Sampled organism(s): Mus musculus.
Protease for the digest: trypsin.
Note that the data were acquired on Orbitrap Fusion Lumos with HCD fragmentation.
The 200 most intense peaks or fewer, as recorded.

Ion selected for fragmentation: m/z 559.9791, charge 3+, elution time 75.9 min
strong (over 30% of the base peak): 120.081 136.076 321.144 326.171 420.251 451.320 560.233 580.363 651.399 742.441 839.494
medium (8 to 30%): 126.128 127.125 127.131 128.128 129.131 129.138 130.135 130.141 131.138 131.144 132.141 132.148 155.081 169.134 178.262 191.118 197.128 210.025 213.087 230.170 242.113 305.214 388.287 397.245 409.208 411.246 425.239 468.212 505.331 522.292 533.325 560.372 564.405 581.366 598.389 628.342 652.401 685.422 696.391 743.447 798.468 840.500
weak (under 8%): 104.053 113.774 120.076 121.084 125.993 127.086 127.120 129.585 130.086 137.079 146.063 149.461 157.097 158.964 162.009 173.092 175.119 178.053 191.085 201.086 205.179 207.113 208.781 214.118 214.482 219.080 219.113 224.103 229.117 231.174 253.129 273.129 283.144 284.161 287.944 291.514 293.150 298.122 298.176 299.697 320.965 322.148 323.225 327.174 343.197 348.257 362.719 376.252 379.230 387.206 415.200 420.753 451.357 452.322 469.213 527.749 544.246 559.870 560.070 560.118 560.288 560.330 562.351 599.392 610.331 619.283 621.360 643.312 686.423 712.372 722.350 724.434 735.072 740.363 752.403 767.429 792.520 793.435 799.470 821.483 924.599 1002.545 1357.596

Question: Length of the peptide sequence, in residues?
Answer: 13 amino acid residues.

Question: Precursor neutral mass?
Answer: A neutral mass of 1676.915 Da follows from (m/z − 1.00728) × 3.

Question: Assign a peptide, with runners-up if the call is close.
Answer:
1. MSPVPDLVPGSFK[TMTpro] 99%

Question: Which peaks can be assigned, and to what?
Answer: 104.053 = imm(M), 120.081 = imm(F), 121.084 = imm(F) M+1, 126.128 = tag reporter, 127.120 = tag reporter, 127.125 = tag reporter, 127.131 = tag reporter, 128.128 = tag reporter, 129.131 = tag reporter, 129.138 = tag reporter, 130.135 = tag reporter, 130.141 = tag reporter, 131.138 = tag reporter, 131.144 = tag reporter, 132.141 = tag reporter, 132.148 = tag reporter, 191.085 = a2, 219.080 = b2, 224.103 = internal PGS-H2O, 242.113 = internal PGS, 284.161 = internal SPV, 298.122 = b3-H2O, 299.697 = y2^2, 305.214 = whole tag, 326.171 = internal PDL, 327.174 = internal PDL M+1, 362.719 = y4-H2O^2, 387.206 = a4, 409.208 = internal PVPD, 411.246 = y5-H2O^2, 415.200 = b4, 420.251 = y5^2, 420.753 = y5^2 M+1, 425.239 = internal VPDL, 451.320 = y1, 452.322 = y1 M+1, 522.292 = internal PVPDL, 598.389 = y2, 599.392 = y2 M+1, 621.360 = internal PVPDLV, 685.422 = y3, 686.423 = y3 M+1, 712.372 = a7, 722.350 = b7-H2O, 724.434 = y4-H2O, 740.363 = b7, 742.441 = y4, 743.447 = y4 M+1, 821.483 = y5-H2O, 839.494 = y5, 840.500 = y5 M+1

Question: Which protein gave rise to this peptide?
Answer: Fibrinogen alpha chain (Fga, E9PV24), residues 227 to 239; the same sequence is also encoded elsewhere (other genes: 1).

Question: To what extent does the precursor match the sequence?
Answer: The expected m/z is 559.9783, making the error +1.3 ppm.